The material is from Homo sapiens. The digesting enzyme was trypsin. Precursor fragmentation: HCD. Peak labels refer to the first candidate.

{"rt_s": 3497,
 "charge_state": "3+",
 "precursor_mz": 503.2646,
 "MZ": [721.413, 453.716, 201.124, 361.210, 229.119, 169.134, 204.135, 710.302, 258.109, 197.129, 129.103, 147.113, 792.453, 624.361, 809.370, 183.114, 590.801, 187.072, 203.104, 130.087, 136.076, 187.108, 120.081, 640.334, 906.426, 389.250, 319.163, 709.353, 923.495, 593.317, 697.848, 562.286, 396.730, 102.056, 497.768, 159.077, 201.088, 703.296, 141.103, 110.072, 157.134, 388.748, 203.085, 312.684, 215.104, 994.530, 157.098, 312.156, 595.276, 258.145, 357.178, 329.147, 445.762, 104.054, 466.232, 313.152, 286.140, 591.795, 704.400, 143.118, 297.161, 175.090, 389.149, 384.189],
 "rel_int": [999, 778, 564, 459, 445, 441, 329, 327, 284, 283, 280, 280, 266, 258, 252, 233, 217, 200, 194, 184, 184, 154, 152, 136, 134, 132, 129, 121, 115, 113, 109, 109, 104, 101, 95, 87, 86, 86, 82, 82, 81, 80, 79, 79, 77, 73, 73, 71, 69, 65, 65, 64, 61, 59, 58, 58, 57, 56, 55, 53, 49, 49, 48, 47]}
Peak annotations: y(6) (721.413), a(2) (201.124), y(6)(2+) (361.210), b(2) (229.119), int GEA (258.109), y(1)-H2O (129.103), y(1) (147.113), y(7) (792.453), y(5) (624.361), y(11)(2+) (590.801), int GE (187.072), y(1)-NH3 (130.087), int DV-CO (187.108), y(12)(2+) (640.334), y(8) (923.495), y(13)(2+) (697.848), y(10)(2+) (562.286), y(7)(2+) (396.730), immonium E (102.056), y(9)(2+) (497.768), int GE-CO (159.077), int EA (201.088), immonium H (110.072), int AM (203.085), y(5)(2+) (312.684), int DV (215.104), y(9) (994.530), int VG (157.098), int VGEA (357.178), immonium M (104.054), int VGE (286.140), int AM-CO (175.090), int GEAM (389.149)
Rank 1: LDVGEAMAPPSHRK, 0.99
Elemental formula: C64H106N20O20S
Calculated mass: 1506.7613 Da
Intensity explained: 56%
Bonds covered: 10 of 13
Stretches of unproven order: P10-R13